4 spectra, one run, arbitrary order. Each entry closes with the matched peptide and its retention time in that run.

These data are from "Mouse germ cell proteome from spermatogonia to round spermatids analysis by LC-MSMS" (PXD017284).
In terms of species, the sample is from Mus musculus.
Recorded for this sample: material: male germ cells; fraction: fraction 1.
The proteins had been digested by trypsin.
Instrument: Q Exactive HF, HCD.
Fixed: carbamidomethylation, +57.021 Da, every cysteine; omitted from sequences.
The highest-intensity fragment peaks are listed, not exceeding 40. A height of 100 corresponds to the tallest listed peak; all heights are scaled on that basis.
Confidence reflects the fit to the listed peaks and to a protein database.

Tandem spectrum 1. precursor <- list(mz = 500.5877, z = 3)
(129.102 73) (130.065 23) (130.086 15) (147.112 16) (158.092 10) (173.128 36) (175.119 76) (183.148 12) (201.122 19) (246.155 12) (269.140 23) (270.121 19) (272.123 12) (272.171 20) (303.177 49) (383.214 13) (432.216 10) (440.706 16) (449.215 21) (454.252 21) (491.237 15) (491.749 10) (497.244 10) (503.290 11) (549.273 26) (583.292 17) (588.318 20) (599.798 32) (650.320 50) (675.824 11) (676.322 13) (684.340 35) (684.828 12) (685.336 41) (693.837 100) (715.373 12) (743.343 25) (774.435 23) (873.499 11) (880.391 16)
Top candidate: ISTTSIHGDREQR
Confidence in the match: very high
Assigned peaks: y1-NH3 (158.092), a2 (173.128), y1 (175.119), b2 (201.122), y2 (303.177), y3 (432.216), y7-NH3^2 (440.706), y7^2 (449.215), y8-NH3^2 (497.244), y9^2 (549.273), y4 (588.318), y10^2 (599.798), y11^2 (650.320), y12-H2O^2 (684.828), y5-H2O (685.336), y12^2 (693.837), y6-NH3 (743.343), y7-NH3 (880.391)
tR = 14.3 min

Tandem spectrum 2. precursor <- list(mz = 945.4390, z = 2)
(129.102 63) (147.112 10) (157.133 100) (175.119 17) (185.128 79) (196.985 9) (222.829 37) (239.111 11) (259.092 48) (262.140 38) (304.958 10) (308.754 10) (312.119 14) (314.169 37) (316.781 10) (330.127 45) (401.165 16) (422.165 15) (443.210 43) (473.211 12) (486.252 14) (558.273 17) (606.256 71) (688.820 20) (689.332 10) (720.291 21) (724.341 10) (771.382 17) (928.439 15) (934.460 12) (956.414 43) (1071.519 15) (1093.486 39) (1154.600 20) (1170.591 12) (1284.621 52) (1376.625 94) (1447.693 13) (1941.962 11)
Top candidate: AIEEAPSVHHVNPSCKD
Confidence in the match: very high
Assigned peaks: a2 (157.133), b2 (185.128), internal EE (259.092), y2 (262.140), internal EEA-H2O (312.119), b3 (314.169), internal EEA (330.127), y3 (422.165), b4 (443.210), internal PSVHH (558.273), y5 (606.256), y12^2 (688.820), y6 (720.291), y13^2 (724.341), b9 (934.460), y8 (956.414), b10 (1071.519), y9 (1093.486), b11 (1170.591), b12 (1284.621), y12 (1376.625), y13 (1447.693)
tR = 21.6 min

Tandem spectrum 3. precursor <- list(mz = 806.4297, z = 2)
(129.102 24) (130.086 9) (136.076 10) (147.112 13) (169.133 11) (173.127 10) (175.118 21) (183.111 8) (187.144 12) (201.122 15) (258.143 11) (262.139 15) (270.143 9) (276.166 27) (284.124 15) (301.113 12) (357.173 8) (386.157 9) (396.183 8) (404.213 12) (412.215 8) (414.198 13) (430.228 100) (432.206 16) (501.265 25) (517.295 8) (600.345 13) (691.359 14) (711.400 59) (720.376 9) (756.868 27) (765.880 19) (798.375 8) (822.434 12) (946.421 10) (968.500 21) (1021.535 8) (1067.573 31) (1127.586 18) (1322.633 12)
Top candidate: ISSSGIVEQPLAPADK
Confidence in the match: very high
Assigned peaks: y1-H2O (129.102), y1-NH3 (130.086), y1 (147.112), a2 (173.127), b2-H2O (183.111), b2 (201.122), internal SGI (258.143), y2 (262.139), b3-H2O (270.143), internal PAD (284.124), b4-H2O (357.173), a5 (404.213), y4-H2O (412.215), b5-H2O (414.198), y4 (430.228), b5 (432.206), y5 (501.265), y7 (711.400), y8-NH3 (822.434), y9 (968.500), y10 (1067.573)
tR = 44.8 min

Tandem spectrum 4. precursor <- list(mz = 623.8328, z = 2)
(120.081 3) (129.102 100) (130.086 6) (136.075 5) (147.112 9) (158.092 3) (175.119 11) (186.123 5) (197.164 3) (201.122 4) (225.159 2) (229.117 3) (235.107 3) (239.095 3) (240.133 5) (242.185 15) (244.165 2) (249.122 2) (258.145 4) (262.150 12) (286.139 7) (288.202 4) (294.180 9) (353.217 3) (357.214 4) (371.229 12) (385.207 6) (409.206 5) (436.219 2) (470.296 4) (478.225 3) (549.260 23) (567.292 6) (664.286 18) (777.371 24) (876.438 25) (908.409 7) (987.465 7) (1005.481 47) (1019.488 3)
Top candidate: LKEVLDASESR
Confidence in the match: very high
Assigned peaks: y1-NH3 (158.092), y1 (175.119), internal EV-CO (201.122), b2-NH3 (225.159), internal EV (229.117), internal KE-H2O (240.133), b2 (242.185), internal KE (258.145), y2 (262.150), b3-H2O (353.217), internal KEV (357.214), b3 (371.229), b4 (470.296), y4 (478.225), y5 (549.260), y10^2 (567.292), y6 (664.286), y7 (777.371), y8 (876.438), y9-H2O (987.465), y9 (1005.481)
tR = 24.1 min